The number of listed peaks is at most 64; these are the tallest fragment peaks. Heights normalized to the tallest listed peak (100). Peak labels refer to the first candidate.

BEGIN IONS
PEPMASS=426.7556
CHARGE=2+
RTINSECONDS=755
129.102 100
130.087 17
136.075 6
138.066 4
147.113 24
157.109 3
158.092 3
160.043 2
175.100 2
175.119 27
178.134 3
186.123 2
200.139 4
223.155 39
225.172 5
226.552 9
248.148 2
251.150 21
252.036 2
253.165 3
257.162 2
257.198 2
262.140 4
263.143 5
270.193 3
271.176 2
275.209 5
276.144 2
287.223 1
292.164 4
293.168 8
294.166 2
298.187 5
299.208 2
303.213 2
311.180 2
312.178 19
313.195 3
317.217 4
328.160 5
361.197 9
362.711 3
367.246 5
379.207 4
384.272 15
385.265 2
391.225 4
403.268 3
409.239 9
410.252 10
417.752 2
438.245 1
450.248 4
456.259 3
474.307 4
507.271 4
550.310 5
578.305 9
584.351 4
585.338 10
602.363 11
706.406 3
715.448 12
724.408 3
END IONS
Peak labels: 147.113 [y1 +K], 275.209 [y2 +K], 403.268 [y4 +GA], 474.307 [y5 +A], 602.363 [y6 +Q], 715.448 [y7 +I], 251.150 [b2 +HI], 379.207 [b3 +Q], 450.248 [b4 +A], 507.271 [b5 +G], 578.305 [b6 +A], 706.406 [b7 +K], 129.102 [y1-H2O], 130.087 [y1-NH3], 257.198 [y2-H2O], 585.338 [y6-NH3], 293.168 [y6-NH3(2+)], 361.197 [b3-H2O], 223.155 [a2], 550.310 [a6], 417.752 [prec-H2O(2+)], 257.162 [GAK internal]
Candidate: HIQAGAKK
Match probability: 99%
Molecular formula: C37H65N13O10
Theoretical neutral mass: 851.4977 Da
Matched intensity: 60%
Bond coverage: 7 of 7
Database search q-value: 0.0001
Organism: Fervidobacterium pennivorans
Neutral mass: 851.497 Da

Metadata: The sample analysed here came from Fervidobacterium pennivorans DSM 9078. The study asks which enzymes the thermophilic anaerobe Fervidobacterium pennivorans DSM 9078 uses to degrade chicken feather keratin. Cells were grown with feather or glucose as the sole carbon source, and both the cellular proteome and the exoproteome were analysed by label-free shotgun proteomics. The sample: strain: DSM 9078; genome: CP003260. For digestion, trypsin was used. Acquired on Orbitrap Exploris 480.